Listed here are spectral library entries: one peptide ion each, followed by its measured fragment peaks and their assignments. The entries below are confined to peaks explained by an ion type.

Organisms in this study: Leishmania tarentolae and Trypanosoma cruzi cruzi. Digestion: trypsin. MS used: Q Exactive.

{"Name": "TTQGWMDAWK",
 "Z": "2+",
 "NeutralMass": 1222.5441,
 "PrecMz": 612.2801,
 "peaks": [[101.071, 0.885, "imm. Q"], [104.054, 0.082, "imm. M"], [129.103, 0.249, "y1-H2O"], [130.087, 1.000, "y1-NH3"], [147.113, 0.462, "y1"], [159.092, 0.422, "imm. W"], [175.108, 0.880, "a2"], [185.092, 0.403, "b2-H2O"], [186.088, 0.088, "int(QG)"], [202.119, 0.080, "int(TQ-CO)"], [203.103, 0.382, "b2"], [212.103, 0.060, "int(TQ-H2O)"], [230.113, 0.143, "int(TQ)"], [244.108, 0.115, "int(GW)"], [258.124, 0.079, "int(AW)"], [313.151, 0.130, "b3-H2O"], [318.112, 0.089, "int(MDA)"], [333.192, 0.328, "y2"], [404.229, 0.291, "y3"], [490.175, 0.059, "int(GWMD)"], [502.229, 0.079, "y4-NH3"], [519.255, 0.306, "y4"], [650.298, 0.327, "y5"], [836.374, 0.183, "y6"], [893.397, 0.637, "y7"], [1003.439, 0.086, "y8-H2O"], [1004.430, 0.316, "y8-NH3"], [1021.462, 0.183, "y8"]]}
Confidence: secure, 99%

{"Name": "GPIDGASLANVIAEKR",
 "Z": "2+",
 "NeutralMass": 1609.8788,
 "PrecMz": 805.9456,
 "peaks": [[127.086, 0.527, "a2"], [155.081, 0.672, "b2"], [503.297, 0.493, "y4"], [829.478, 0.523, "y7"], [900.521, 0.974, "y8"], [1013.609, 0.507, "y9"], [1100.639, 1.000, "y10"], [1228.704, 0.616, "y12"], [1343.711, 0.652, "y13"]]}
Confidence: secure, 99%

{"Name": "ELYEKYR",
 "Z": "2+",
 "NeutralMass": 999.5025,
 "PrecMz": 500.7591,
 "peaks": [[84.045, 0.083, "imm. E-H2O"], [84.081, 0.107, "imm. K-NH3"], [86.097, 0.259, "imm. L/I"], [102.055, 0.175, "a1"], [136.076, 1.000, "imm. Y"], [175.118, 0.233, "y1"], [215.139, 0.934, "a2"], [225.124, 0.096, "b2-H2O"], [243.135, 0.217, "b2"], [265.118, 0.061, "int(YE-CO)"], [289.157, 0.056, "y4-H2O^2"], [293.111, 0.132, "int(YE)"], [338.181, 0.288, "y2"], [379.695, 0.294, "y5^2"], [436.238, 0.110, "y6^2"], [449.253, 0.050, "y3-NH3"], [466.278, 0.497, "y3"], [491.753, 0.316, "prec-H2O^2"], [595.320, 0.535, "y4"], [758.381, 0.773, "y5"]]}
Confidence: secure, 99%